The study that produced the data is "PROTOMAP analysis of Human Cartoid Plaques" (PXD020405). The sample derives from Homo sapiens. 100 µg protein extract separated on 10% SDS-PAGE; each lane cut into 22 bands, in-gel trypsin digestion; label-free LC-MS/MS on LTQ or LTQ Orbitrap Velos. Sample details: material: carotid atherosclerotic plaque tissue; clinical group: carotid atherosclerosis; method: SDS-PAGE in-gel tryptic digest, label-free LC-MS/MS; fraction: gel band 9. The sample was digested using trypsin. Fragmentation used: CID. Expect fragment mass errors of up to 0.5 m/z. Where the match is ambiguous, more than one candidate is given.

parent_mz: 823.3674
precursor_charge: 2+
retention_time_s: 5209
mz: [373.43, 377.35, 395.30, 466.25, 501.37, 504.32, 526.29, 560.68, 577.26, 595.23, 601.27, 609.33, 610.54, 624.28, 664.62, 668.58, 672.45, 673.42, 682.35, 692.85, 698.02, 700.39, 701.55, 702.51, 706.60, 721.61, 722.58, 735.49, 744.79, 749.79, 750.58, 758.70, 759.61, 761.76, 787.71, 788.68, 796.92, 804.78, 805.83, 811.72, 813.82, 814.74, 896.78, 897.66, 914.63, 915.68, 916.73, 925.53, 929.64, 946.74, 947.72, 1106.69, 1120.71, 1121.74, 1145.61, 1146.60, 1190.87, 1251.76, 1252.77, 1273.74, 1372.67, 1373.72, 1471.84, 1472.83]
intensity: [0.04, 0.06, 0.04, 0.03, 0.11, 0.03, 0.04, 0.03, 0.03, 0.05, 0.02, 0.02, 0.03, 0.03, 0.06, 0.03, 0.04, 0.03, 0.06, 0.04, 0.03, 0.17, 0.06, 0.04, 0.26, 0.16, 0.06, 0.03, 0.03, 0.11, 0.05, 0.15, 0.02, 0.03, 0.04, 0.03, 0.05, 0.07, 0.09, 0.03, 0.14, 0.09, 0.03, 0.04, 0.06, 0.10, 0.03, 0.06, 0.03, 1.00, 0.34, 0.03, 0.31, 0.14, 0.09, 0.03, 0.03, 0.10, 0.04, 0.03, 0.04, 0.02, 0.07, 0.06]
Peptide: FSC(+57.02)MC(+71.04)PQGYQVVR, good, 90%
Calculated monoisotopic mass: 1644.7211 Da
Mass error: -0.5 ppm
Share of listed intensity explained: 67%
Cleavages seen: 10 of 12
Fragment annotation: y8 946.74, y8 iso1 947.72, y9 1120.71, y11(2+) 706.60, b5 700.39, y6 721.61, y9 iso1 1121.74, y4 501.37, y10 1251.76, b9 1145.61, b12 1471.84, b5 iso1 701.55, y5 664.62, y6 iso1 722.58, b12 iso1 1472.83, b5-18 682.35, b3-18 377.35, b7 925.53, a5 672.45, y10 iso1 1252.77, b3 395.30, b11 1372.67, b4 526.29, y3 373.43, y8-17 929.64, b9 iso1 1146.60, b10 1273.74, b11 iso1 1373.72